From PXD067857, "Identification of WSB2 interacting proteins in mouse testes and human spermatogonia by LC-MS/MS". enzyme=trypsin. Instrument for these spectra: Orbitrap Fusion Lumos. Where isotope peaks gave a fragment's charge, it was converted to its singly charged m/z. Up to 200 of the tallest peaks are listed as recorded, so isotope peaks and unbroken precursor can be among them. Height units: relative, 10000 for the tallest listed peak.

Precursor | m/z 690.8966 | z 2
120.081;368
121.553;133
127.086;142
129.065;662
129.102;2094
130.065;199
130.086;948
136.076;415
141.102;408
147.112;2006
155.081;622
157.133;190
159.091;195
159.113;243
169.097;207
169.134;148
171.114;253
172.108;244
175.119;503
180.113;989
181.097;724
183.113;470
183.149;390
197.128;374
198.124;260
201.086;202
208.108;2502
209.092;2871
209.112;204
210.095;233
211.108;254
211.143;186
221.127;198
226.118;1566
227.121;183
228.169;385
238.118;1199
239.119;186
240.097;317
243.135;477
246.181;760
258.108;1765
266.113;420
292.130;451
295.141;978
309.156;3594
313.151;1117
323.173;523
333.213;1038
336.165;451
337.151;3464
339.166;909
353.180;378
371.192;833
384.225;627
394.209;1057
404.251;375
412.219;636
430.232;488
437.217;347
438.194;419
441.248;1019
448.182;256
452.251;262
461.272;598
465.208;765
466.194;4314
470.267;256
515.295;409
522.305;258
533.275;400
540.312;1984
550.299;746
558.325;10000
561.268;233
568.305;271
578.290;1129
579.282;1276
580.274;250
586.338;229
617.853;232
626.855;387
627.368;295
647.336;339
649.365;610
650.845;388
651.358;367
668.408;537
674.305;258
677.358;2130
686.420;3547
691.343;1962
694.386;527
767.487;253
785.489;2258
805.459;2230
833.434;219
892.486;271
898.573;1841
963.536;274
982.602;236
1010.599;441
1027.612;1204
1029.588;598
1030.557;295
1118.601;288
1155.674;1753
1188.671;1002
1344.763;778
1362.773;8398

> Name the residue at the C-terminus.
Lysine, written K.

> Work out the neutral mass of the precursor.
1379.779 Da [(m/z − 1.00728) × 2].

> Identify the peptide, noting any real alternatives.
QPGAELVKPGASVK (confidence 0.99)

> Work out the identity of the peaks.
int PG-CO = 127.086, int GA = 129.065, y1-H2O = 129.102, y1-NH3 = 130.086, y1 = 147.112, int PG = 155.081, a2 = 198.124, int AE = 201.086, b2-H2O = 208.108, b2-NH3 = 209.092, b2-H2O iso1 = 209.112, b2-NH3 iso1 = 210.095, b2 = 226.118, b2 iso1 = 227.121, y2-H2O = 228.169, int GAE-H2O = 240.097, int EL = 243.135, y2 = 246.181, int GAE = 258.108, b3-NH3 = 266.113, int PGAS = 313.151, y3 = 333.213, b4-H2O = 336.165, b4-NH3 = 337.151, int GAEL = 371.192, y4 = 404.251, int PGASV = 412.219, b9-NH3++ = 452.251, y5 = 461.272, b5-H2O = 465.208, b5-NH3 = 466.194, y6-H2O = 540.312, y6 = 558.325, b12++ = 568.305, b6-H2O = 578.290, b6-NH3 = 579.282, y7-H2O = 668.408, b7-H2O = 677.358, y7 = 686.420, y8 = 785.489, b8-H2O = 805.459, y9 = 898.573, y10 = 1027.612, y12 = 1155.674

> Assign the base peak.
Peak at m/z 558.325, assigned y6: the last 6 residues (PGASVK), charge 1+.